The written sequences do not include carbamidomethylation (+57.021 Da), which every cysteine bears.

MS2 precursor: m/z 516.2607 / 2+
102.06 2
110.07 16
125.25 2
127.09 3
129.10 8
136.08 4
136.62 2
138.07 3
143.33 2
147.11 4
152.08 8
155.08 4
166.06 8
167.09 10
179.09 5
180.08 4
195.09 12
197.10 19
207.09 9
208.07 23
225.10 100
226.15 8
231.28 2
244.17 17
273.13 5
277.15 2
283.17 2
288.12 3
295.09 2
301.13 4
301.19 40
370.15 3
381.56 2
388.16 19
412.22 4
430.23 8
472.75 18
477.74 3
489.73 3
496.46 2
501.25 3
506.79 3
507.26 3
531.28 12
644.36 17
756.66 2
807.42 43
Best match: SHYITEGPK, 99%
Modifications: none
Formula: C46H70N12O15
Calculated monoisotopic mass: 1030.5084 Da
Taxon: Salmo salar
Observed mass: 1030.507 Da
Ion assignments:
- b2, 225.10
- y7, 807.42
- y3, 301.19
- b3, 388.16
- a2, 197.10
- y8++, 472.75
- y2, 244.17
- y6, 644.36
- immonium H, 110.07
- y5, 531.28
- b2-H2O, 207.09
- y4, 430.23
- y1-H2O, 129.10
- y2-H2O, 226.15
- int HY-CO, 273.13
- y1, 147.11
- int HY, 301.13
- y4-H2O, 412.22
- int GP, 155.08
- immonium Y, 136.08
- int GP-CO, 127.09
- b3-H2O, 370.15
- int TEG, 288.12
- b4, 501.25
- int YI, 277.15
- immonium E, 102.06

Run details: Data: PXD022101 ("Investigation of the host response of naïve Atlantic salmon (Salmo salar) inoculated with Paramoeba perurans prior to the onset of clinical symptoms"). Organism(s): Salmo salar. Recorded for this sample: material: blood serum. The protease here was trypsin. Instrument: Q Exactive (fragmentation by HCD).